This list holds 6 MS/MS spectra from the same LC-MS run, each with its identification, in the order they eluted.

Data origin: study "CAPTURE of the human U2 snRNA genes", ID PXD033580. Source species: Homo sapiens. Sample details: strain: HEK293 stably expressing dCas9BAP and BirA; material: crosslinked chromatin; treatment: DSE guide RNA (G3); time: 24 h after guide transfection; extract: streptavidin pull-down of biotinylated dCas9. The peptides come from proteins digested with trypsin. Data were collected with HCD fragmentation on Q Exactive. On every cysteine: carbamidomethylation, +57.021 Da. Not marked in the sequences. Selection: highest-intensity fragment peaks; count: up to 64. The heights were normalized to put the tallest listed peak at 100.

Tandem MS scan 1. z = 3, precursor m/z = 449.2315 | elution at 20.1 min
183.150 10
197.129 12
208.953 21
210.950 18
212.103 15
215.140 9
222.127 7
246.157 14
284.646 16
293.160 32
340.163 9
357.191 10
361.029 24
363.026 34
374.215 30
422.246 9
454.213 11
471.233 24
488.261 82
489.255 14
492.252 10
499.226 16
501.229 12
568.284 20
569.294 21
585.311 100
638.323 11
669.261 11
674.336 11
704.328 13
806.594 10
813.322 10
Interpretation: ELKTDSSPNQAR (probable, 90%)
Intensity explained: 61%
Peak annotations: int(PN) (212.103); a2 (215.140); y2 (246.157); y5-NH3^2 (284.646); y5^2 (293.160); int(PNQ) (340.163); y3-NH3 (357.191); y3 (374.215); y4-NH3 (471.233); y4 (488.261); y5-NH3 (568.284); b5-H2O (569.294); y5 (585.311); b6 (674.336)

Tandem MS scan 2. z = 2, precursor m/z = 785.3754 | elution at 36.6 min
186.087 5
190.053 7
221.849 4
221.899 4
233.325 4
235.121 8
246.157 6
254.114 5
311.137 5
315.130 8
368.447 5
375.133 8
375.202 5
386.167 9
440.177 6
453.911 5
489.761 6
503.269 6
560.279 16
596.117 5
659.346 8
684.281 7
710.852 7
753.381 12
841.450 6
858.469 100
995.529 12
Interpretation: [+42.0106]-M[+15.9949]QGEAHPSASLIDR (probable, 90%)
Intensity explained: 67%
Peak annotations: int(QG) (186.087); b1 (190.053); int(HP) (235.121); b2-CH4SO (254.114); b3-CH4SO (311.137); int(QGE) (315.130); b3 (375.133); int(QGEA) (386.167); b8-NH3^2 (440.177); y9-NH3^2 (489.761); y8-NH3 (841.450); y8 (858.469); y9 (995.529)

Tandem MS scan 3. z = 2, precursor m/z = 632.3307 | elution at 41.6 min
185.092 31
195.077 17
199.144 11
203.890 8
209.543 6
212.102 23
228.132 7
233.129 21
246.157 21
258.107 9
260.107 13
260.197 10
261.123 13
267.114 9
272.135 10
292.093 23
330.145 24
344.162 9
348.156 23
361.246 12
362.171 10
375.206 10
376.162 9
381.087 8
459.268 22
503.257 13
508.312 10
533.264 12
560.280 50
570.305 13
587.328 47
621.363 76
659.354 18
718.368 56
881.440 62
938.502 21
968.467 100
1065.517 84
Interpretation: VVPSYMQAVNR (secure, 99%)
Intensity explained: 55%
Peak annotations: int(PS) (185.092); b2 (199.144); int(MQ) (260.107); y2-NH3 (272.135); int(PSY-H2O) (330.145); int(PSY) (348.156); y4 (459.268); y9^2 (533.264); y5-NH3 (570.305); y5 (587.328); y6 (718.368); y7 (881.440); y8 (968.467); y9 (1065.517)

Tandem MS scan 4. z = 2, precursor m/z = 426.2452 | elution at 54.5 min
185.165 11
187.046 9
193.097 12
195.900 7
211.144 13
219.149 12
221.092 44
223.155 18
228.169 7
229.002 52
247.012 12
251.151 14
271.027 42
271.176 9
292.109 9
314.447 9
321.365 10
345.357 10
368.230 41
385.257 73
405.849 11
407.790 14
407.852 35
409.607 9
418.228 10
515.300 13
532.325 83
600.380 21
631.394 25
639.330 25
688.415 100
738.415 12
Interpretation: YGVFPLR (secure, 99%)
Intensity explained: 54%
Peak annotations: a2 (193.097); int(PL) (211.144); b2 (221.092); y2-NH3 (271.176); y3-NH3 (368.230); y3 (385.257); y4-NH3 (515.300); y4 (532.325); y5 (631.394); y6 (688.415)

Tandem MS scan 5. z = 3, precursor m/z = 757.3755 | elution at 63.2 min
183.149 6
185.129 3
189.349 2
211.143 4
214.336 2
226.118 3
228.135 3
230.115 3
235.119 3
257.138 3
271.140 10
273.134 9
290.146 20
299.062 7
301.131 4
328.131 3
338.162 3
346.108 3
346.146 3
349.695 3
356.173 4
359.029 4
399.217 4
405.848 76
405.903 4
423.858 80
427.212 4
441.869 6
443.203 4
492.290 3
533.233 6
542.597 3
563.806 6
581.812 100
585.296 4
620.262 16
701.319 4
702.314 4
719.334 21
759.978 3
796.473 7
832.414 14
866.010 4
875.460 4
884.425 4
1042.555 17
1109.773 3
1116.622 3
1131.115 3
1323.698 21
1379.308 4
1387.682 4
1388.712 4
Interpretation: GVNWAAFHPTM[+15.9949]PLIVSGADDR (probable, 90%)
Intensity explained: 28%
Peak annotations: b3 (271.140); y2 (290.146); int(PTM[+15.9949]-H2O) (328.131); int(PTM[+15.9949]) (346.146); int(AFH) (356.173); int(AAFH) (427.212); int(NWAA) (443.203); y5 (533.233); y6 (620.262); y7-H2O (701.319); y7-NH3 (702.314); y7 (719.334); y8 (832.414); y10 (1042.555); y13-CH4SO (1323.698); y13 (1387.682)

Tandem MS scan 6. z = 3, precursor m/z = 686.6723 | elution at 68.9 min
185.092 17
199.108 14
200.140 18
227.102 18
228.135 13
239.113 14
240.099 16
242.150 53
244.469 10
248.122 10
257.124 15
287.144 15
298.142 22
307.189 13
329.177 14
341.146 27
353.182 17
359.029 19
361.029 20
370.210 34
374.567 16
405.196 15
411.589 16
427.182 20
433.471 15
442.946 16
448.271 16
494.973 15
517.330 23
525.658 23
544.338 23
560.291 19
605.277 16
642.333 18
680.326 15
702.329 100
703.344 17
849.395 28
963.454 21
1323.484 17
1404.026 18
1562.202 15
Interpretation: [+42.0106]-MLQQVPENINFPAEEEK (probable, 90%)
Intensity explained: 37%
Peak annotations: b2 (287.144); int(PAE) (298.142); int(PEN) (341.146); int(LQQ) (370.210); y3 (405.196); int(PAEE) (427.182); y5 (605.277); b5 (642.333); y6 (702.329); y7 (849.395); y8 (963.454)